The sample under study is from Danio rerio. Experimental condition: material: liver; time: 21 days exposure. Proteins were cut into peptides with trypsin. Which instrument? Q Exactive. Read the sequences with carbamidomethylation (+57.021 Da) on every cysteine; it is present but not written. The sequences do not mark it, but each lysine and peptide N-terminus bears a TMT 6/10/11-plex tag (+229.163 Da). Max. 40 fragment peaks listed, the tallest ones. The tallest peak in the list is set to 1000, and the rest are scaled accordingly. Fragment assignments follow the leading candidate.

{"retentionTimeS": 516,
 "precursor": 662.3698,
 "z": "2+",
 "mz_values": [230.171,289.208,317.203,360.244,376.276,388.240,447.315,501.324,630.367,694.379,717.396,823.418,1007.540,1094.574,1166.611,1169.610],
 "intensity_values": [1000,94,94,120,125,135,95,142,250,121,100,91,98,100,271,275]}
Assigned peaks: 376.276 [y1 +K] | 447.315 [y2 +A] | 694.379 [y4 +SC] | 823.418 [y5 +E] | 1007.540 [y7 +AL] | 317.203 [b1 +S] | 388.240 [b2 +A] | 501.324 [b3 +L] | 630.367 [b4 +E] | 717.396 [b5 +S] | 289.208 [a1] | 360.244 [a2] | 230.171 [tag ion]
Matches: {"SALESCAK": "99%"}
Modified residues: only the fixed ones
Molecular formula: C50[13C]8H100N12[15N]2O18S
Mass error: -1.5 ppm
Explained intensity: 79%
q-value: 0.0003
Protein: Alcohol dehydrogenase 8a (adh8a, Q6P0S5)
Measured neutral mass: 1322.725 Da
Order not fixed by the main ion series: none